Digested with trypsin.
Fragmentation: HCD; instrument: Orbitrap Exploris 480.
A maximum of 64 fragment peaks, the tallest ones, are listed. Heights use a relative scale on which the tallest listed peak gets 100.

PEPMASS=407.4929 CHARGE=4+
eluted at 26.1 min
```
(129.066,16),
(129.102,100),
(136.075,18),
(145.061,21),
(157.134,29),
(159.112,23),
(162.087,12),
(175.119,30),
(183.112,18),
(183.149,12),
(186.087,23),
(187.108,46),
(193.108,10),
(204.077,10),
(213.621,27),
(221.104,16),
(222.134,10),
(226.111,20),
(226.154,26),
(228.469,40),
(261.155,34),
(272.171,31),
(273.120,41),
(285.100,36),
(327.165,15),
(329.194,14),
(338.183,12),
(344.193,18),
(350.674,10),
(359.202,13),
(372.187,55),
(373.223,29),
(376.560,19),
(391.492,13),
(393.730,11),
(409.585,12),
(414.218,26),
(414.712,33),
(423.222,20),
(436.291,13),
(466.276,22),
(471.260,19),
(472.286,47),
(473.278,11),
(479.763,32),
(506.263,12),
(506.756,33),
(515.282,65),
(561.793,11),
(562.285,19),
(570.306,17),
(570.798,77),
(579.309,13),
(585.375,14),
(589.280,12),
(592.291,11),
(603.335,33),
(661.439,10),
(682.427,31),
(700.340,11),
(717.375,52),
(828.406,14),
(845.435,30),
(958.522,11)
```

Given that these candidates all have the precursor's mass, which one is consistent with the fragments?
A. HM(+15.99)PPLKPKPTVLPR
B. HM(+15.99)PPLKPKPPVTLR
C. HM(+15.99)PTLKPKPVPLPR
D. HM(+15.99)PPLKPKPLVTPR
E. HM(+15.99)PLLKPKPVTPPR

HM(+15.99)PPLKPKPLVTPR, candidate D. b and y ions matched to peaks: 7 for A, 6 for B, 3 for C, 9 for D and 3 for E.

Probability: 0.99
Ion assignments: 175.12 is y1; 272.17 is y2; 373.22 is y3; 472.29 is y4; 585.38 is y5; 682.43 is y6; 285.10 is b2; 592.29 is b5; 473.28 is b8++; 221.10 is b2-CH4SO; 391.49 is p-CH4SO++++
Further peaks fit a co-eluting peptide: VSGQVQALQNHYRK (4+, m/z 407.72): 187.11 is b2; 372.19 is b4; 466.28 is y3; 603.34 is y4; 717.38 is y5; 845.44 is y6; 958.52 is y7